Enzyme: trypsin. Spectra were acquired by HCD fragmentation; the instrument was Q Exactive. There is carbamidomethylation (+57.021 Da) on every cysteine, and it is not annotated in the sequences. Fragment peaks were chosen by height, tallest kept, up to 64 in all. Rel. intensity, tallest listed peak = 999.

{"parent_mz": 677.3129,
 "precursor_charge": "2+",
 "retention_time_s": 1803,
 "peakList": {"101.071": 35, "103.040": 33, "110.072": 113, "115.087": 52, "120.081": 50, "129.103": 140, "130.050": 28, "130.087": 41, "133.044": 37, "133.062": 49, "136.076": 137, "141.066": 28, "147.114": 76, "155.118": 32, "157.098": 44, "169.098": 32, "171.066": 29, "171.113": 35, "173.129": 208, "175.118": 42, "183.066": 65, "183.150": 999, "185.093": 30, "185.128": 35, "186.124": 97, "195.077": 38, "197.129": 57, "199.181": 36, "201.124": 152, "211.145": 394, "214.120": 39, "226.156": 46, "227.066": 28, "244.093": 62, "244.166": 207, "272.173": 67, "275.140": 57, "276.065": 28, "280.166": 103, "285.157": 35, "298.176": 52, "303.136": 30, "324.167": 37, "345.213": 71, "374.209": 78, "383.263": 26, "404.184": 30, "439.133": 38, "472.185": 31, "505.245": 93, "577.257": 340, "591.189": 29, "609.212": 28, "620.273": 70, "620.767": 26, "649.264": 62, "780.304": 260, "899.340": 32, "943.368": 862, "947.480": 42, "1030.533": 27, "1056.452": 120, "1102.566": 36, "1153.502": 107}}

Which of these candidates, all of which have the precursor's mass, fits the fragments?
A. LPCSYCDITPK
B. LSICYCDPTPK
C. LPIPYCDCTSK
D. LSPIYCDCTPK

The answer is D.

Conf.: high, 99%
Fragment assignments: y1-H2O at 129.103 | y1-NH3 at 130.087 | immonium C(cam) at 133.044 | immonium Y at 136.076 | y1 at 147.114 | int. SP-CO at 157.098 | a2 at 173.129 | int. PI-CO at 183.150 | int. SP at 185.093 | b2 at 201.124 | int. PI at 211.145 | y2-H2O at 226.156 | y2 at 244.166 | int. CD at 276.065 | b3-H2O at 280.166 | b3 at 298.176 | y3 at 345.213 | int. PIY at 374.209 | int. YCD at 439.133 | y7^2 at 472.185 | y4 at 505.245 | y9^2 at 577.257 | y5 at 620.273 | y10^2 at 620.767 | int. PIYCD at 649.264 | y6 at 780.304 | y7 at 943.368 | y8 at 1056.452 | y9 at 1153.502